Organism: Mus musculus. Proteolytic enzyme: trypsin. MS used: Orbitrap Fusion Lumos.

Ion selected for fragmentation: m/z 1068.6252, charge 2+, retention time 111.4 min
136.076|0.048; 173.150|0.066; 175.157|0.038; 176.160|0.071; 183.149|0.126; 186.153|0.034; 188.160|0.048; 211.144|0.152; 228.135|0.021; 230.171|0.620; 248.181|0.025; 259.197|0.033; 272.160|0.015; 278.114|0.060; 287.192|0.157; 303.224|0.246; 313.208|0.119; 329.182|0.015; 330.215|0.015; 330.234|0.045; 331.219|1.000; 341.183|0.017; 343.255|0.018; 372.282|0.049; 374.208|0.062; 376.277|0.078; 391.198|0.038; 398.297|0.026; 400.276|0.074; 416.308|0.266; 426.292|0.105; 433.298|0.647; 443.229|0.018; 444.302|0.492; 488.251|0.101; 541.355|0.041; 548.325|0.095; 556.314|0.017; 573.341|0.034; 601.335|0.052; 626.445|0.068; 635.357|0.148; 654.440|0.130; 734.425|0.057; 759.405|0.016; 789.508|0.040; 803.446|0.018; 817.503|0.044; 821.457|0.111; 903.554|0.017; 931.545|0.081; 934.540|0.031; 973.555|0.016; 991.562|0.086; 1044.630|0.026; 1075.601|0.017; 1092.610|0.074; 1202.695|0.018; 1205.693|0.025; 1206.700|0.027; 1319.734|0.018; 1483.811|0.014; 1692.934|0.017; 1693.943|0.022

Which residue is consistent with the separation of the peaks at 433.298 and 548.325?
The peaks are 115.027 apart, matching asparagine (N) with deamidation with residue mass 115.027.

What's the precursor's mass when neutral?
By the relation M = (m/z − 1.00728) × 2, M is 2135.236 Da.

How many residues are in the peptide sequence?
Peptide length = 16 residues.

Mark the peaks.
376.277: y(1)+, 433.298: y(2)+, 548.325: y(3)+, 635.357: y(4)+, 734.425: y(5)+, 821.457: y(6)+, 934.540: y(7)+, 991.562: y(8)+, 1092.610: y(9)+, 1205.693: y(10)+, 1319.734: y(11)+, 1692.934: y(14)+, 331.219: b(1)+, 444.302: b(2)+, 541.355: b(3)+, 654.440: b(4)+, 817.503: b(5)+, 931.545: b(6)+, 1044.630: b(7)+, 1202.695: b(9)+, 803.446: y(6)-H2O+, 973.555: y(8)-H2O+, 426.292: b(2)-H2O+, 303.224: a(1)+, 416.308: a(2)+, 626.445: a(4)+, 789.508: a(5)+, 903.554: a(6)+, 183.149: internal IP-CO, 211.144: internal IP, 228.135: internal NL, 272.160: internal LTG, 278.114: internal YN, 329.182: internal NLT, 374.208: internal PLY, 391.198: internal LYN, 488.251: internal PLYN, 601.335: internal PLYNL, 136.076: imm. Y, 230.171: whole tag, 1206.700: y(10)+ isotope, 1693.943: y(14)+ isotope

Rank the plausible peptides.
[TMT6plex]-TIPLYNLTGLSVSN[Deamidated]GK[TMT6plex]
Chance of being right: 99%